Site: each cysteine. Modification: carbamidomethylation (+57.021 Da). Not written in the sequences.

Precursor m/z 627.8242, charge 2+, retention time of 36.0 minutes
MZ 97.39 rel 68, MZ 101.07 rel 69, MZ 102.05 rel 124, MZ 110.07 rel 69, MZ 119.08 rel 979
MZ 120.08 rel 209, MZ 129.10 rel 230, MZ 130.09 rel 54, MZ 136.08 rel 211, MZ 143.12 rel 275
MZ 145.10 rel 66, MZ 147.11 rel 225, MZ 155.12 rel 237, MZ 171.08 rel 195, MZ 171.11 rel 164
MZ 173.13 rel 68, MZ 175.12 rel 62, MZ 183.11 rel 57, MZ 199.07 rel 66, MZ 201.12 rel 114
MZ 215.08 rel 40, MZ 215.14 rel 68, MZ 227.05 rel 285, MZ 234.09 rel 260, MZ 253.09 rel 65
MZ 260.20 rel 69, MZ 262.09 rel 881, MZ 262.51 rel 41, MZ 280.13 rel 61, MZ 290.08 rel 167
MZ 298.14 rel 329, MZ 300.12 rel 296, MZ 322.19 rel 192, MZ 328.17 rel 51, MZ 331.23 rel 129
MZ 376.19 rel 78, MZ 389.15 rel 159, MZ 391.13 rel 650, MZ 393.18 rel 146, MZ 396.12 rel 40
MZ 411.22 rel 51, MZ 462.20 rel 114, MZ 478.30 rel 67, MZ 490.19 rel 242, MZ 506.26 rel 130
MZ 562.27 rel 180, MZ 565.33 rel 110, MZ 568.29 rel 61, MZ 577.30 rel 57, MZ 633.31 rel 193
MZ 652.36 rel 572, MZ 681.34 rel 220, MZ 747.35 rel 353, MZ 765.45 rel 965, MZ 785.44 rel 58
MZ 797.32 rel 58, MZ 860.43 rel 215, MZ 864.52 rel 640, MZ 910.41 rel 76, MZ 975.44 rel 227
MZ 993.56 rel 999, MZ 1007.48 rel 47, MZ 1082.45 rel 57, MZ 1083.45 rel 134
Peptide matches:
#1 TCEVISSFALK, probability 99%
Modifications: only the fixed ones; Formula: C55H91N13O18S; Error: +1.0 ppm; Intensity explained: 55%; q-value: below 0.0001; Source protein: TROVE domain-containing protein (NEZAVI_LOCUS11383, A0A9P0HHF6); Organism: Nezara viridula; Precursor neutral mass: 1253.634 Da
Fragment assignments: 147.11 -> y1, 260.20 -> y2, 331.23 -> y3, 478.30 -> y4, 565.33 -> y5, 652.36 -> y6, 765.45 -> y7, 864.52 -> y8, 993.56 -> y9, 577.30 -> y10²⁺, 262.09 -> b2, 391.13 -> b3, 490.19 -> b4, 129.10 -> y1-H2O, 130.09 -> y1-NH3, 568.29 -> y10-H2O²⁺, 234.09 -> a2, 462.20 -> a4, 173.13 -> int. IS-CO, 183.11 -> int. IS-H2O, 201.12 -> int. IS, 290.08 -> int. CE, 389.15 -> int. CEV, 393.18 -> int. SSFA, 102.05 -> Imm-E, 120.08 -> Imm-F

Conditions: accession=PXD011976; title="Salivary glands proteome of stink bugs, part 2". The sample under study is from Nezara viridula. Experimental condition: material: salivary glands; sex and stage: mature female; extract: soluble protein extract, trypsin digest. Peptides were generated by digestion with trypsin. MS/MS acquired on Q Exactive Plus.